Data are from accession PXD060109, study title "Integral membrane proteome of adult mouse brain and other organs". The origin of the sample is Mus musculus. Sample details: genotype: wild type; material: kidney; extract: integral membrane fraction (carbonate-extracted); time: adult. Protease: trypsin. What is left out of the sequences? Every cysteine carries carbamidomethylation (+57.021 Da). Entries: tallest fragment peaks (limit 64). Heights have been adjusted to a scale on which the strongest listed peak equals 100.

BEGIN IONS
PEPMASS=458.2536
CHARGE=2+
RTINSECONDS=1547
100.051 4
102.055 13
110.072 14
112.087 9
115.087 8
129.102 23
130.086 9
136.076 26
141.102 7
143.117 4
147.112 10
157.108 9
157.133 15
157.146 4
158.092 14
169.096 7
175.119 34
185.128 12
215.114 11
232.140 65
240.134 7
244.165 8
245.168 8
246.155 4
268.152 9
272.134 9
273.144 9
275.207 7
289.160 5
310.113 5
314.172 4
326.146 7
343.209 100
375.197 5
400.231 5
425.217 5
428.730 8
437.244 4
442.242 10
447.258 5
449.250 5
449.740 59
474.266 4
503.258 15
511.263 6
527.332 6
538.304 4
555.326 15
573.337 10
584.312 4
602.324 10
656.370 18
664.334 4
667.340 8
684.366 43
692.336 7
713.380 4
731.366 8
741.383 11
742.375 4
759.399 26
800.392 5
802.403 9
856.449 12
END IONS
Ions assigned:
175.119	y1
232.140	y2
474.266	y4
573.337	y5
759.399	y7
442.242	b4
555.326	b5
684.366	b6
741.383	b7
157.108	y1-H2O
158.092	y1-NH3
215.114	y2-NH3
742.375	y7-NH3
326.146	b3-NH3
425.217	b4-NH3
538.304	b5-NH3
667.340	b6-NH3
527.332	a5
656.370	a6
449.250	parent-H2O²⁺
449.740	parent-NH3²⁺
102.055	imm E
112.087	imm R-NH3
Peptide call: RGEVLEGR
P(correct): 99%
Elemental formula: C37H66N14O13
Calculated mass: 914.4934 Da
Precursor mass error: -0.8 ppm
Cleavages seen: 6 of 7
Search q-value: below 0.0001
Precursor neutral mass: 914.493 Da